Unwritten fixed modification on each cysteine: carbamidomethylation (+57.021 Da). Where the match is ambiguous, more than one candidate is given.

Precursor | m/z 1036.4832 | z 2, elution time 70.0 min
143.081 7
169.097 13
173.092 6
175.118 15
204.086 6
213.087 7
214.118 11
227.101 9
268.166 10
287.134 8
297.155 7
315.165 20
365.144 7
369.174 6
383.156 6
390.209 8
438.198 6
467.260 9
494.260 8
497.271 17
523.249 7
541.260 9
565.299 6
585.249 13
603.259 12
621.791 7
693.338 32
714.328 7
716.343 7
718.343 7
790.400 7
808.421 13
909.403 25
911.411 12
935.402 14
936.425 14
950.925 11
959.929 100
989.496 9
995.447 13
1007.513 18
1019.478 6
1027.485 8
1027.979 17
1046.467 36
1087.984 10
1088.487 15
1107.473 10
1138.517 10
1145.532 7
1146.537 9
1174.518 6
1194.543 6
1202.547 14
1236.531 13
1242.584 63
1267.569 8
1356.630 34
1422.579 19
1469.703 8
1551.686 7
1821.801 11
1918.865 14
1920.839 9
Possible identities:
#1 SLGSEEINPVHTDNFQER 99%
PTMs: none
Matched intensity: 36%
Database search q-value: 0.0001
Protein match: Fractalkine (Cx3cl1, O35188)
Protein positions: 259-276
Protein's organism: Mus musculus
Measured neutral mass: 2070.952 Da
Order not fixed by the main ion series: S1-L2, G3-E6, T12-D13, N14-E17
Fragment annotation: y1 at 175.118, y2-17 at 287.134, b6-18 at 585.249, b6 at 603.259, y10^2 at 621.791, y5 at 693.338, b7 at 716.343, y7 at 909.403, y16^2 at 936.425, prec-18^2 at 1027.485, prec-17^2 at 1027.979, y8 at 1046.467, y9 at 1145.532, b11-17 at 1146.537, y10 at 1242.584, y11 at 1356.630, y12 at 1469.703

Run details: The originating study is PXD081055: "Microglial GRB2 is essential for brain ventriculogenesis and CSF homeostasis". This one is from Mus musculus. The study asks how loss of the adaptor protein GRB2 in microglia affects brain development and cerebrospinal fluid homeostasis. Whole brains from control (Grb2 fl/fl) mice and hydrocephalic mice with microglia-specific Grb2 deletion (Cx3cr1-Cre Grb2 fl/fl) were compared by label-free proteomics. The sample: material: whole brain; genotype: microglia-specific Grb2 knockout (Cx3cr1-Cre Grb2 fl/fl); health: hydrocephalus. Proteins were proteolysed with trypsin. Instrument used: Q Exactive Plus. Fragmentation used: HCD.